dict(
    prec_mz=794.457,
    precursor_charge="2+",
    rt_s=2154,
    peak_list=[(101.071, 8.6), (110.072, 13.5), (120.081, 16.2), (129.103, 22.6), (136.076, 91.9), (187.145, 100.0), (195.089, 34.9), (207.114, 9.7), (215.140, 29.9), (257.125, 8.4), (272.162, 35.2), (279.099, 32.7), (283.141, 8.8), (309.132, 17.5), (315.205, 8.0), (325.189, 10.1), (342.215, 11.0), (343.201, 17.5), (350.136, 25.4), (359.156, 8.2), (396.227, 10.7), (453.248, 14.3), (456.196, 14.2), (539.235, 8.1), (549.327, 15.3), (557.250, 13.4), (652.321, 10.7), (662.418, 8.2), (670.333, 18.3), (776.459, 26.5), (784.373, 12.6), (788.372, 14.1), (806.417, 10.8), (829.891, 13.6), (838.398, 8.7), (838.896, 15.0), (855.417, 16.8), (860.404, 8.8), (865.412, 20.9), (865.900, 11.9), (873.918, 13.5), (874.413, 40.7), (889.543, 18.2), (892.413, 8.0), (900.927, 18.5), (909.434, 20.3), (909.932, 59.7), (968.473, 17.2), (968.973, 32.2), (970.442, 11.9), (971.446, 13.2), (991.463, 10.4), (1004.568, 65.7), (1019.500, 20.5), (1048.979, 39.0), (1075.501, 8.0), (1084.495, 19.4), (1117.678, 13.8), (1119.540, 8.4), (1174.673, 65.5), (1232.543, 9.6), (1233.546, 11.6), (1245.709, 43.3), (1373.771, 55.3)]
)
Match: TIGAAGIDINLSTLTK
Probability: 99%
Lower-ranked matches: none found
Modified residues: none
Chemical formula: C69H122N18O24
Monoisotopic mass: 1586.8879 Da
Intensity explained: 39%
Bond coverage: 9 of 15
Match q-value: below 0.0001
Protein match: Methyl-accepting chemotaxis protein (DVU_1857, Q72AY3)
Protein's organism: Nitratidesulfovibrio vulgaris
Precursor neutral mass: 1586.899 Da
Peak annotations:
549.327,y5+
662.418,y6+
776.459,y7+
889.543,y8+
1004.568,y9+
1174.673,y11+
1245.709,y12+
1373.771,y14+
215.140,b2+
272.162,b3+
343.201,b4+
129.103,y1-H2O+
325.189,b4-H2O+
396.227,b5-H2O+
453.248,b6-H2O+
187.145,a2+
315.205,a4+
257.125,internal GAAG

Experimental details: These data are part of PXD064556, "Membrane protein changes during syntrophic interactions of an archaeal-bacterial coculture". The study covers Nitratidesulfovibrio vulgaris str. Hildenborough and Methanococcus maripaludis S2. The sample: material: whole cells; medium: CCMA medium, anaerobic, 37 °C; time: stationary phase. Digested with trypsin. The instrument was Orbitrap Exploris 480, and the fragmentation method was HCD.